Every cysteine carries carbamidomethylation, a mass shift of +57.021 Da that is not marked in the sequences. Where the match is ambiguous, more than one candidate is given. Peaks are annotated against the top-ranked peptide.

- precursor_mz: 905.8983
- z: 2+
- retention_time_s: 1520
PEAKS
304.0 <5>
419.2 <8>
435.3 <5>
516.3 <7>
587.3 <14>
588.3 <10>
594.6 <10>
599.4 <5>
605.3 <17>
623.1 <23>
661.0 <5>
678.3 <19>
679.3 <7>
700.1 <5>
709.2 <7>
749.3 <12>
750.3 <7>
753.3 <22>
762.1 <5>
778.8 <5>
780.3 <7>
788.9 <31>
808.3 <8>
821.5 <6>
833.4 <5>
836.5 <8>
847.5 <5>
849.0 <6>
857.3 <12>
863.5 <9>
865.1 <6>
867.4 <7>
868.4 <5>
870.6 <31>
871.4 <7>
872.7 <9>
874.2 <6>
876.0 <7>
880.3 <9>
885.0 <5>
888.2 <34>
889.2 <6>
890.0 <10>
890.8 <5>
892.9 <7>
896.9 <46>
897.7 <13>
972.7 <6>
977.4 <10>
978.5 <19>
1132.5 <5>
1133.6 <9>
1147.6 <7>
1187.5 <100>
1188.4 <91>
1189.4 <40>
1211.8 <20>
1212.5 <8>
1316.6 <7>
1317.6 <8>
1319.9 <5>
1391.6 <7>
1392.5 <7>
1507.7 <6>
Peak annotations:
419.2: y3
605.3: b6-H2O
678.3: y5
679.3: y5 iso1
749.3: y6
750.3: y6 iso1
753.3: y13(2+)
788.9: y14(2+)
833.4: b8
863.5: y7
870.6: y15(2+)
896.9: parent-H2O(2+)
897.7: parent-NH3(2+)
978.5: y8
1133.6: b11
1317.6: y11
1392.5: b13
1507.7: b14
ID: AYASTEPLN[Deamidated]NACVDER [0.75] or AYASTEPLNN[Deamidated]ACVDER [0.20]
The doubt is over which residue is modified.
Protein match: MurNAc-LAA domain-containing protein (B2M23_07270, A0AAC9W2P0); Residues: 892-907; Taxon: Eubacterium limosum; Observed mass: 1809.782 Da

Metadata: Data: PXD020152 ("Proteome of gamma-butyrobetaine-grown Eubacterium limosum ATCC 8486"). This sample is of Eubacterium limosum origin. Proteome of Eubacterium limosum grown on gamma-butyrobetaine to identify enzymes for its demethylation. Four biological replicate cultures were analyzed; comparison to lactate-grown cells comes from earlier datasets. Sample conditions: strain: ATCC 8486; genome: CP019962.1; material: cells; treatment: gamma-butyrobetaine as growth substrate; dose: 50 mM; medium: defined anaerobic low salt medium. The peptides come from proteins digested with trypsin. The measurements were made on Orbitrap Fusion. Fragment tolerance: 0.5 m/z.